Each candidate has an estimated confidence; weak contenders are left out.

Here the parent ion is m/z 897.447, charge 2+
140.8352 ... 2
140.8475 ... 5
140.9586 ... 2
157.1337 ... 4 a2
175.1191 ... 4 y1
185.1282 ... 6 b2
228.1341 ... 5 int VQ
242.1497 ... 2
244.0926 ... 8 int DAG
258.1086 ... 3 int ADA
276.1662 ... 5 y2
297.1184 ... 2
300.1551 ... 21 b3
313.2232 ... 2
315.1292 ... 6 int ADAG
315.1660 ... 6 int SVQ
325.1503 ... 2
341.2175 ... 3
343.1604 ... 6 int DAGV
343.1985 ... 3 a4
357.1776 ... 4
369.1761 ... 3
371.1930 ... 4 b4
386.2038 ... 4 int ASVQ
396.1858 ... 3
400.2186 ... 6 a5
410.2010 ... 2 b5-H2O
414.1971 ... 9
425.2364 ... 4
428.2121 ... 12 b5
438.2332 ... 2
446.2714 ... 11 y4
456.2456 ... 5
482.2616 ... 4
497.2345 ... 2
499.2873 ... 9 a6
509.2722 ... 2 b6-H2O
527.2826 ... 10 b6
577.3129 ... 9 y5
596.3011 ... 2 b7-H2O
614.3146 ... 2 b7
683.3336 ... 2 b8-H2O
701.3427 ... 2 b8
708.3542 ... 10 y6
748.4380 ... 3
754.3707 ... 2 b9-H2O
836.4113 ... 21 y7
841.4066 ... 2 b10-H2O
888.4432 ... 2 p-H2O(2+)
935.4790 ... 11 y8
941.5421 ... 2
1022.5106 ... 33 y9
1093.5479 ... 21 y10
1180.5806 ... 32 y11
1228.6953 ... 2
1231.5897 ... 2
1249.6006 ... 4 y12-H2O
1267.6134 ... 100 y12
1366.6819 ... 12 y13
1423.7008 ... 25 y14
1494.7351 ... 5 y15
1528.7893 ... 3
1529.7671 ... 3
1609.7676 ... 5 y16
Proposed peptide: LADAGVSSASVQMMGLTR
Match confidence: 99%
PTMs: none
Calculated monoisotopic mass: 1792.8812 Da
Matched intensity: 87%
Cleavages seen: 15 of 17
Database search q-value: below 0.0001
Observed mass: 1792.879 Da
Order not fixed by the main ion series: L1-A2, G15-L16

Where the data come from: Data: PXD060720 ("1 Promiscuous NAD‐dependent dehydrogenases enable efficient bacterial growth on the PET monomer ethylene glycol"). This sample is of Paracoccus denitrificans SD1 origin. Sample conditions: material: cells. Protease: trypsin. Instrument: Orbitrap Exploris 480; fragmentation: HCD.